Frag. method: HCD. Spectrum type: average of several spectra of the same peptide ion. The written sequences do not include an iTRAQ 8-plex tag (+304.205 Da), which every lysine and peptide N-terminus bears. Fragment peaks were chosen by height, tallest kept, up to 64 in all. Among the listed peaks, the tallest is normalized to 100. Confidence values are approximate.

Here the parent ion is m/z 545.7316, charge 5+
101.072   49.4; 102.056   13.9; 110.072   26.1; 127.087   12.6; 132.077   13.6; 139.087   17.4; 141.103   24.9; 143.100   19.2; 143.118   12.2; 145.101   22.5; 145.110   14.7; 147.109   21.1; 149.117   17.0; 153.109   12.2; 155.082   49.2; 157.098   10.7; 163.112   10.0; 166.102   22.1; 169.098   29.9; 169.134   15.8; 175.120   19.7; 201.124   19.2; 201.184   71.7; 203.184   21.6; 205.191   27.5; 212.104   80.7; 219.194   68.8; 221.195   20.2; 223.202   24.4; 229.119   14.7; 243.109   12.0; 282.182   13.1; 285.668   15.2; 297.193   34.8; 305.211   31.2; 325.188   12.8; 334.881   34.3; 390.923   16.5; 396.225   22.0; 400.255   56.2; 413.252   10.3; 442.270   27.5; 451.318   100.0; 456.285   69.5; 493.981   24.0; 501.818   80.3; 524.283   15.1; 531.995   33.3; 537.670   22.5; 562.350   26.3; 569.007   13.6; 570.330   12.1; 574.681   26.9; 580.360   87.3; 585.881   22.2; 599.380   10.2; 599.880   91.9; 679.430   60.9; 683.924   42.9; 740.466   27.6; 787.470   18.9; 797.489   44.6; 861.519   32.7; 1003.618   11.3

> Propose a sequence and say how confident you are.
* HQKPVPALNQPGGIVEK: near certain, 99%

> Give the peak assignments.
451.318,y1
599.880,b5^2
580.360,y2
212.104,PGG internal
501.818,b3^2
456.285,b7^3
679.430,y3
400.255,b5^3
101.072,imm(Q)
155.082,PG internal
797.489,b9^2
683.924,b7^2
334.881,b3^3
531.995,b9^3
861.519,b10^2
305.211,tag ion
169.098,PA internal
740.466,b8^2
442.270,b1
574.681,b10^3
562.350,y2-H2O
110.072,imm(H)
141.103,PA-CO internal
493.981,b8^3
396.225,PALN internal
201.124,VE-CO internal
285.668,b2^2
524.283,PALNQ internal
229.119,VE internal
102.056,imm(E)
282.182,PAL internal
325.188,PGGI internal
127.087,PG-CO internal
570.330,b2
243.109,NQ internal
1003.618,y7

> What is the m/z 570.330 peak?
m/z 570.330 is labelled b2, which refers to the first 2 residues (HQ), charge 1+.